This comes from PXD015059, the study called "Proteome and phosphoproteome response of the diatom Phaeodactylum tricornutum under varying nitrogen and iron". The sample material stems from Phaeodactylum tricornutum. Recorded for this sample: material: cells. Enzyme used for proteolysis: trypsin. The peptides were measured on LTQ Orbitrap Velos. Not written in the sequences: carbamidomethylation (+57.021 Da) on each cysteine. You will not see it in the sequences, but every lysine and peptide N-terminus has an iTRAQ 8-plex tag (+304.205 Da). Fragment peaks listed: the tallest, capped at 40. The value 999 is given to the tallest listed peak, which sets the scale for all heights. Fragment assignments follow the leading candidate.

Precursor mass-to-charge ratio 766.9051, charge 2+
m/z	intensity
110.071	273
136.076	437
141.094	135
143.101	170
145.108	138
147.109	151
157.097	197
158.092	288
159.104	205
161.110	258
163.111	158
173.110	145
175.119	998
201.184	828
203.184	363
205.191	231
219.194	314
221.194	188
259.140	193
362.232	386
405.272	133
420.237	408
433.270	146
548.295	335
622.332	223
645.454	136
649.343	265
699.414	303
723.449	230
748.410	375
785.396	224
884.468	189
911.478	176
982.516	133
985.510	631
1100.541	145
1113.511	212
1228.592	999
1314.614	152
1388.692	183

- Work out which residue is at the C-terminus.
  Arginine, written R.

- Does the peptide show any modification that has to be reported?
  Modifications to report: none.

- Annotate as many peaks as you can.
  y1 at 175.119, y5 at 622.332, y6 at 785.396, y7 at 884.468, y8 at 985.510, y9 at 1100.541, b1 at 362.232, b2 at 433.270, b3 at 548.295, b4 at 649.343, b5 at 748.410, b6 at 911.478, b7 at 982.516, y1-NH3 at 158.092, y2-NH3 at 259.140, a2 at 405.272, Imm-Y at 136.076

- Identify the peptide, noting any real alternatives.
  GADTVYAFQTR (99%)